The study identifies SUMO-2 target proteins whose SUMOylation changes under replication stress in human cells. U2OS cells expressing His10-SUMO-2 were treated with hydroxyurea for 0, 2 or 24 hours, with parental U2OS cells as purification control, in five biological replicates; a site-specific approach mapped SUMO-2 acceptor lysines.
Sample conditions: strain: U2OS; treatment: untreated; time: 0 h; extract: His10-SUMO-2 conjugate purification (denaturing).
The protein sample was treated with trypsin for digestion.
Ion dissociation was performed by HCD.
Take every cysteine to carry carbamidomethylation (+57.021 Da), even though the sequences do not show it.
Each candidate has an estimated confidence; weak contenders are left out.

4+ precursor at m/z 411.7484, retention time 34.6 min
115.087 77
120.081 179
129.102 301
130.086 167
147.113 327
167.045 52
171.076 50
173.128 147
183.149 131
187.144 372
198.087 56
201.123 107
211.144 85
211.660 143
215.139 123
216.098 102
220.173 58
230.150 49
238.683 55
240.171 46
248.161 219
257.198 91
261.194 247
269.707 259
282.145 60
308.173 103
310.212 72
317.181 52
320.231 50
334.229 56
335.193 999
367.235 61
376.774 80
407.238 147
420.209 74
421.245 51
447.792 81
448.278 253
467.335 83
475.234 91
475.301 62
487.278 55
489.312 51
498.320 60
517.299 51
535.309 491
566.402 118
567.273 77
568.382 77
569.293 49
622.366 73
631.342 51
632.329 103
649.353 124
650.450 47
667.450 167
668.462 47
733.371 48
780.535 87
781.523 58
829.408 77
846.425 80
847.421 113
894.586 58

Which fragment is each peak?
y1 +K 147.11, y2 +T 248.16, y3 +S 335.19, y4 +I 448.28, y5 +S 535.31, y6 +N 649.35, b2 +KK 257.20, b2(2+) 129.10, b4 +PI 467.34, b5 +V 566.40, b6 +T 667.45, b6(2+) 334.23, b7 +I 780.54, b8 +N 894.59, b8(2+) 447.79, b9(2+) +T 498.32, y1-NH3 130.09, y2-H2O 230.15, y3-H2O 317.18, y5-H2O 517.30, y6-H2O 631.34, y6-NH3 632.33, y7-NH3 733.37, y8-H2O 846.43, y8-NH3 847.42, b2-NH3 240.17, b9-H2O(2+) 489.31, int(VT-CO) 173.13, int(PI-CO) 183.15, int(TI-CO) 187.14, int(NT-H2O) 198.09, int(VT) 201.12, int(PI) 211.14, int(TI) 215.14, int(NT) 216.10, int(PIV) 310.21

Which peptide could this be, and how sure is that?
KKPIVTINTNSISTK (99%)

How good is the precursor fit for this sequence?
A theoretical m/z of 411.7477 puts the error at +1.7 ppm.

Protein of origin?
Zinc finger MYM-type protein 4 (ZMYM4, Q5VZL5), residues 429 to 443.

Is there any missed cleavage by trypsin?
Cleavage did not occur after K1; the total is 1.

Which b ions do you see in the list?
b2, b4, b5, b6, b7, b8 and b9.